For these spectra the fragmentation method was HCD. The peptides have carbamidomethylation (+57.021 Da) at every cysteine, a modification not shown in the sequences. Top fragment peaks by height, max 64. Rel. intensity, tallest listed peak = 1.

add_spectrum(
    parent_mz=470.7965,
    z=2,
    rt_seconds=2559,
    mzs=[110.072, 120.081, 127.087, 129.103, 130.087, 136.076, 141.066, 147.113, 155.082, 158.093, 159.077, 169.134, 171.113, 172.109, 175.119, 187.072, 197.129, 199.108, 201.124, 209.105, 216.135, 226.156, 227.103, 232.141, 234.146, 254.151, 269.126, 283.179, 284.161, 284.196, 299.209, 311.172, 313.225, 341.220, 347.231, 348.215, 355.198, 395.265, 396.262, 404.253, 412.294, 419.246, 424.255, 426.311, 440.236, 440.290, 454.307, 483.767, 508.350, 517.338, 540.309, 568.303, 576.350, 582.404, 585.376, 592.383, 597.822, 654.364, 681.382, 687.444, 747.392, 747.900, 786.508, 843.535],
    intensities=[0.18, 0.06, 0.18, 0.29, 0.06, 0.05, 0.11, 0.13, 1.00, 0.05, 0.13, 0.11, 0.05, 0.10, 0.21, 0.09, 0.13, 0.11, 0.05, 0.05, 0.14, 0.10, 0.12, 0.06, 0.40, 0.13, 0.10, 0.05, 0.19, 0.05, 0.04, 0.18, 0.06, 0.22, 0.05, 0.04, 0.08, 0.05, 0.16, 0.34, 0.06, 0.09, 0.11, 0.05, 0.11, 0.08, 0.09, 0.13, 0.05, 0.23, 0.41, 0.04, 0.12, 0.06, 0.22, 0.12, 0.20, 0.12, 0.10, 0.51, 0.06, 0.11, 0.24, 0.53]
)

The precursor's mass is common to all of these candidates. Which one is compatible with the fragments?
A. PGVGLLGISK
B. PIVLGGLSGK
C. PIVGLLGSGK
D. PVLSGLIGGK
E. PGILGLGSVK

Answer: A (PGVGLLGISK). Matched b and y ion counts: 12 for A, 3 for B, 2 for C, 3 for D and 4 for E.

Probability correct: 0.99
Peak annotations:
  155.082 b2
  843.535 y9
  687.444 y7
  234.146 y2
  404.253 y4
  129.103 y1-H2O
  786.508 y8
  517.338 y5
  341.220 internal-GLLG
  127.087 a2
  311.172 b4
  396.262 a5
  216.135 y2-H2O
  254.151 b3
  147.113 y1
  576.350 b7-H2O
  424.255 b5
  226.156 a3
  130.087 y1-NH3
  347.231 y3
  171.113 internal-GL
  283.179 a4
  201.124 internal-IS
  284.196 internal-GLL